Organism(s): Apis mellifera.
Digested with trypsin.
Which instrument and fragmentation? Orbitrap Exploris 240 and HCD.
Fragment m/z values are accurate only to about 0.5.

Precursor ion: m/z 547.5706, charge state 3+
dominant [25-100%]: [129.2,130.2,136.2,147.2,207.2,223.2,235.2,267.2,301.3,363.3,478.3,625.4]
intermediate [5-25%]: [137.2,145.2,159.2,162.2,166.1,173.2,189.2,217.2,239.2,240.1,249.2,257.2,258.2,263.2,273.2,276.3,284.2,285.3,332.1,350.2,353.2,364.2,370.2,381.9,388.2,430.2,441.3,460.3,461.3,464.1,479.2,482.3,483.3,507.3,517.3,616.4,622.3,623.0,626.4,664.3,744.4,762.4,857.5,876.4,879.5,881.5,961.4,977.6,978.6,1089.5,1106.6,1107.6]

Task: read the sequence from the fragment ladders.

The 3+ precursor ion, m/z 547.5706, has neutral mass 1639.690 Da.

y ions read from the C-terminal end; the starting point is water plus a proton (19.018):
y1 147.2: +128.2 = K/Q
y2 276.3: +129.1 = E
y3 363.3: +87.0 = S
y4 478.3: +115.0 = D
y5 625.4: +147.1 = F
y6 762.4: +137.0 = H
y7 876.4: +114.0 = N
y8 977.6: +101.2 = T
y9 1106.6: +129.0 = E
From the end of the y ladder to the whole peptide (MH+): 534.1 = a gap (residues unknown)

The b ladder begins at 1.007 (a proton) and is read from the N-terminus:
b ion 235.2: +234.2 = a gap (residues unknown)
b ion 664.3: +429.1 = a gap (residues unknown)
b ion 879.5: +215.2 = tentatively K/Q + S, or N + T, order unknown

b 235.2 plus y 1106.6 differs from the neutral mass plus two protons by 299.9 = tentatively H + Y, or N + W, order unknown

These steps get as far as [234.2 Da][299.9 Da]ETNHFDSE(K/Q), leaving the gaps open.

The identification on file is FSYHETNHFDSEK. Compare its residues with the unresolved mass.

234.2 = FS (calculated 234.100)
299.9 = YH (calculated 300.122)
Whole peptide: calculated 1639.690 Da, measured 1639.690.

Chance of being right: 0.99
Peak annotations: {"129.2": "y1-H2O+", "130.2": "y1-NH3+", "136.2": "immonium Y", "147.2": "y1+", "207.2": "a2+", "217.2": "b2-H2O+", "235.2": "b2+", "258.2": "y2-H2O+", "276.3": "y2+", "363.3": "y3+", "364.2": "y3+ M+1", "381.9": "y6++", "460.3": "y4-H2O+", "461.3": "y4-NH3+", "478.3": "y4+", "479.2": "y4+ M+1", "507.3": "a4+", "517.3": "b4-H2O+", "622.3": "y10++", "625.4": "y5+", "626.4": "y5+ M+1", "664.3": "b5+", "762.4": "y6+", "876.4": "y7+", "879.5": "b7+", "977.6": "y8+", "978.6": "y8+ M+1", "1089.5": "y9-NH3+", "1106.6": "y9+", "1107.6": "y9+ M+1"}